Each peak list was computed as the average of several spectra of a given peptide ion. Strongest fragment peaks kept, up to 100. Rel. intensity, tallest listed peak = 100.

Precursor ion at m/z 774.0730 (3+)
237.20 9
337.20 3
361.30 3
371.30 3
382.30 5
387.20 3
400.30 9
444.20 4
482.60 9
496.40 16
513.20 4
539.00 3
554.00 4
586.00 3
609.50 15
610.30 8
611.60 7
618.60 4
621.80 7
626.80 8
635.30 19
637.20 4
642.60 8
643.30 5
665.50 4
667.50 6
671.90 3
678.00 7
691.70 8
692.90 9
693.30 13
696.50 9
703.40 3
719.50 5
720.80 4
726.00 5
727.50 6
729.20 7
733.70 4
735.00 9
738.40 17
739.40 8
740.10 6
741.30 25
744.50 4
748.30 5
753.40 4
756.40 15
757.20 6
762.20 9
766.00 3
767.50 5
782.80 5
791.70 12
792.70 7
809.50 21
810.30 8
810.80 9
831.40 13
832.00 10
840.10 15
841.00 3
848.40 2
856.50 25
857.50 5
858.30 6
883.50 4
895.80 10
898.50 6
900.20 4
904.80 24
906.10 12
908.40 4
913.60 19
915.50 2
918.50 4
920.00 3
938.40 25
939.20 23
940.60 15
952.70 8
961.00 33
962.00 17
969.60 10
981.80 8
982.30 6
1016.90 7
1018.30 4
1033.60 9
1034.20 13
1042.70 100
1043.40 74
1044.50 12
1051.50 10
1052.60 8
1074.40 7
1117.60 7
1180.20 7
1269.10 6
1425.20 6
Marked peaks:
237.20	b2
400.30	b3
496.40	y4
513.20	b4
609.50	y5
738.40	y6
739.40	y6 isotope
741.30	y18+++
753.40	b6-NH3
756.40	b12++
809.50	y7
840.10	y14++
856.50	b14++
898.50	b7
904.80	y15++
938.40	y8
961.00	y16++
1033.60	y17-H2O++ or y9-H2O
1042.70	y17++
1051.50	y9
1052.60	y9 isotope
Peptide matches:
* VHYLEQQNKEIEAEIHALR | 0.99
Mods: none
Chemical formula: C102H162N30O32
Share of listed intensity explained: 39%
Protein: Neurofilament medium polypeptide (Nefm, P12839)
Location: 118-136
Order taken from the database: N8-E10, H16-R19

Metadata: Species: Rattus norvegicus. Fragmentation type: CID. Low-resolution MS/MS; allow 0.5 m/z on fragment masses.